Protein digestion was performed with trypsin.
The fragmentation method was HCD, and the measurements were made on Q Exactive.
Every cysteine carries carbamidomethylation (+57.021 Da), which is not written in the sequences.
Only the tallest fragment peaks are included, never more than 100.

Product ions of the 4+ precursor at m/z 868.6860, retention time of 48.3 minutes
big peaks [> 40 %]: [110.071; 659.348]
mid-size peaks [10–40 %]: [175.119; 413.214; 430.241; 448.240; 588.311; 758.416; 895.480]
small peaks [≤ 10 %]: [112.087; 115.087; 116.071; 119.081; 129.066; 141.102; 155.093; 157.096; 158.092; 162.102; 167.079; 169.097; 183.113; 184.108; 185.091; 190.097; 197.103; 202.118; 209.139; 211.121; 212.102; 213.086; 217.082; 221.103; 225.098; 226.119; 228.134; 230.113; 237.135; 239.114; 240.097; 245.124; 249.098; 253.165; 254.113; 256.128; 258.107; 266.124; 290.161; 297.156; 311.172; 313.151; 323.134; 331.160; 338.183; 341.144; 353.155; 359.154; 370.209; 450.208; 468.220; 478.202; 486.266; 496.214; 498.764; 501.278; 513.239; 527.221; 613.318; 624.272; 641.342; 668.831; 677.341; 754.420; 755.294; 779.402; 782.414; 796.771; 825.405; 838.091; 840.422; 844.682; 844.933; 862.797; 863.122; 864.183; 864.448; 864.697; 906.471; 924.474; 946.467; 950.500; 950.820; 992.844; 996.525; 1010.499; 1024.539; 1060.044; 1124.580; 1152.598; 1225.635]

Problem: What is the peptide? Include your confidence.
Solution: PSSSHQMLSEIRPQAIEQVQTQTHVASAPASR, firm, 99%

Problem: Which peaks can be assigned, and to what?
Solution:
- 175.119: y1
- 430.241: y4
- 501.278: y5
- 588.311: y6
- 659.348: y7
- 758.416: y8
- 895.480: y9
- 448.240: y9²⁺
- 996.525: y10
- 498.764: y10²⁺
- 1124.580: y11
- 1225.635: y12
- 613.318: y12²⁺
- 796.771: y22³⁺
- 906.471: y25³⁺
- 992.844: y27³⁺
- 185.091: b2
- 359.154: b4
- 496.214: b5
- 624.272: b6
- 677.341: b12²⁺
- 825.405: b15²⁺
- 946.467: b17²⁺
- 1010.499: b18²⁺
- 1060.044: b19²⁺
- 158.092: y1-NH3
- 245.124: y2-NH3
- 413.214: y4-NH3
- 641.342: y7-H2O
- 167.079: b2-H2O
- 254.113: b3-H2O
- 341.144: b4-H2O
- 478.202: b5-H2O
- 157.096: a2
- 331.160: a4
- 468.220: a5
- 864.183: p-H2O⁴⁺
- 141.102: internal AP-CO
- 169.097: internal AP
- 197.103: internal SH-CO
- 202.118: internal QT-CO
- 209.139: internal HV-CO
- 211.121: internal TH-CO
- 212.102: internal QT-H2O
- 217.082: internal SE
- 221.103: internal TH-H2O
- 225.098: internal SH
- 226.119: internal PQ
- 228.134: internal QV
- 230.113: internal QT
- 237.135: internal HV
- 239.114: internal TH
- 240.097: internal EQ-H2O
- 256.128: internal SAP
- 258.107: internal EQ
- 266.124: internal HQ
- 297.156: internal PQA
- 338.183: internal THV
- 353.155: internal SHQ
- 486.266: internal SEIR
- 110.071: imm(H)
- 112.087: imm(R-NH3)

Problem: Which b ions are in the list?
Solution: b2, b4, b5, b6, b12, b15, b17, b18 and b19.